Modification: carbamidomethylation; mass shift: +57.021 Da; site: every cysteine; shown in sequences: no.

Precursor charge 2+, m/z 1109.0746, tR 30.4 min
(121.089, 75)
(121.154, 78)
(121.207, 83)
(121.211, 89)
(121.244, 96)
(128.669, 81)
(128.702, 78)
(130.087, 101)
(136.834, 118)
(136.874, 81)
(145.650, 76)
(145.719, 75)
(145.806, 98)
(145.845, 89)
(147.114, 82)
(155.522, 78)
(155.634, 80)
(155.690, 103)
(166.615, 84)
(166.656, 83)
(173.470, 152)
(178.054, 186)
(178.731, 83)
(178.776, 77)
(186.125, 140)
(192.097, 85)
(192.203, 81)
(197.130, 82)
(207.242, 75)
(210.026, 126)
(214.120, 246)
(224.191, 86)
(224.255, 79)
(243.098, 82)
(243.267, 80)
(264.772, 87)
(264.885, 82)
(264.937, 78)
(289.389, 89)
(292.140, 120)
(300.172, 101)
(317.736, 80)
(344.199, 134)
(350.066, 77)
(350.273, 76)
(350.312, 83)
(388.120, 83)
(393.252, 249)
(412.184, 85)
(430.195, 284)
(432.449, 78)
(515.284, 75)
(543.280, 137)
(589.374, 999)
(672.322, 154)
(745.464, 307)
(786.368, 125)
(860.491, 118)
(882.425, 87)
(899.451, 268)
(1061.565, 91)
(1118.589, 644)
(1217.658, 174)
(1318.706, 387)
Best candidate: NVTDIENITVGSNN[+0.9840]GVPVFVK
Conf.: very high
Formula: C97H157N25O34
Monoisotopic mass: 2216.1325 Da
Precursor error: +1.0 ppm
Explained intensity: 57%
Bonds covered: 14 of 20
From protein: Cobalt-zinc-cadmium resistance protein CzcA (czcA, Q1Q4X2)
Species: Kuenenia stuttgartiensis
Order not shown by the fragments: N1-V2, T3-D4, S12-N13, G15-V16, P17-V18, F19-V20
Assigned peaks:
(121.089, 75) n/a
(121.154, 78) n/a
(121.207, 83) n/a
(121.211, 89) n/a
(121.244, 96) n/a
(128.669, 81) n/a
(128.702, 78) n/a
(130.087, 101) y1-NH3
(136.834, 118) n/a
(136.874, 81) n/a
(145.650, 76) n/a
(145.719, 75) n/a
(145.806, 98) n/a
(145.845, 89) n/a
(147.114, 82) y1
(155.522, 78) n/a
(155.634, 80) n/a
(155.690, 103) n/a
(166.615, 84) n/a
(166.656, 83) n/a
(173.470, 152) n/a
(178.054, 186) n/a
(178.731, 83) n/a
(178.776, 77) n/a
(186.125, 140) a2
(192.097, 85) n/a
(192.203, 81) n/a
(197.130, 82) internal VP
(207.242, 75) n/a
(210.026, 126) n/a
(214.120, 246) b2
(224.191, 86) n/a
(224.255, 79) n/a
(243.098, 82) n/a
(243.267, 80) n/a
(264.772, 87) n/a
(264.885, 82) n/a
(264.937, 78) n/a
(289.389, 89) n/a
(292.140, 120) n/a
(300.172, 101) n/a
(317.736, 80) n/a
(344.199, 134) internal PVF
(350.066, 77) n/a
(350.273, 76) n/a
(350.312, 83) n/a
(388.120, 83) n/a
(393.252, 249) y3
(412.184, 85) b4-H2O
(430.195, 284) b4
(432.449, 78) n/a
(515.284, 75) a5
(543.280, 137) b5
(589.374, 999) y5
(672.322, 154) b6
(745.464, 307) y7
(786.368, 125) b7
(860.491, 118) y8
(882.425, 87) b8-NH3
(899.451, 268) b8
(1061.565, 91) y10
(1118.589, 644) y11
(1217.658, 174) y12
(1318.706, 387) y13

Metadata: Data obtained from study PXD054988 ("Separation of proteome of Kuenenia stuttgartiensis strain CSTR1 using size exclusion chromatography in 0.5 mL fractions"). Sample origin: Candidatus Kuenenia stuttgartensis. Sample conditions: run type: fraction series; strain: CSTR1; material: cell extract; extract: size exclusion fraction F3 (0.5 mL); fraction: F3. The digesting enzyme was trypsin. Fragmentation by HCD; spectra measured on Orbitrap Fusion.